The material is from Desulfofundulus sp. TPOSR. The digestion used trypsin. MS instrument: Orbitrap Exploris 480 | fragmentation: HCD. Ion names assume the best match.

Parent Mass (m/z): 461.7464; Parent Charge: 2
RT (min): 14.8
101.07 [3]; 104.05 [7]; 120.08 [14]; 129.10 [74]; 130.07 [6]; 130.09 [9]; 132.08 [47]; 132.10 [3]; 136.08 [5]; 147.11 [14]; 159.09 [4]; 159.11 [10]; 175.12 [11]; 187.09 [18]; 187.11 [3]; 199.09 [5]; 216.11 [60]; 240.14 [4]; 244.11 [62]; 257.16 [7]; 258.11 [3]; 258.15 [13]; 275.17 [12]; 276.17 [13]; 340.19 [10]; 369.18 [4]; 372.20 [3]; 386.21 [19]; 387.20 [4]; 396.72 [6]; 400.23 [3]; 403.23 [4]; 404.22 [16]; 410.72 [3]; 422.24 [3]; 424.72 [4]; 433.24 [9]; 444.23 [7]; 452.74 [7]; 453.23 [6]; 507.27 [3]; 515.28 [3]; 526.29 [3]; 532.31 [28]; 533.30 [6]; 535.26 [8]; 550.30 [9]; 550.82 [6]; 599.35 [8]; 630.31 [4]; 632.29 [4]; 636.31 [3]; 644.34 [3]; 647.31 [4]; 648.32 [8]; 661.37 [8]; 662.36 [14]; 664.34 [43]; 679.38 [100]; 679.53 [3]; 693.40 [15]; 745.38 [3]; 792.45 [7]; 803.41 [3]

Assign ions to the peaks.
679.38: y5
129.10: y1-H2O
244.11: b2
216.11: a2
532.31: y4
386.21: y3-H2O
404.22: y3
662.36: y5-NH3
120.08: imm(F)
147.11: y1
276.17: int. FK
258.15: y2-NH3
275.17: y2
340.19: y5++
130.09: y1-NH3
433.24: y6++
648.32: b5
661.37: y5-H2O
257.16: y2-H2O
452.74: precursor-H2O++
453.23: precursor-NH3++
159.09: imm(W)
630.31: b5-H2O
424.72: y6-NH3++
258.11: int. EQ
515.28: y4-NH3
101.07: imm(Q)

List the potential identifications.
1) GWFKEQK (confident)

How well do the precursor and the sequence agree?
m/z (calc) = 461.7427; error = +8.0 ppm.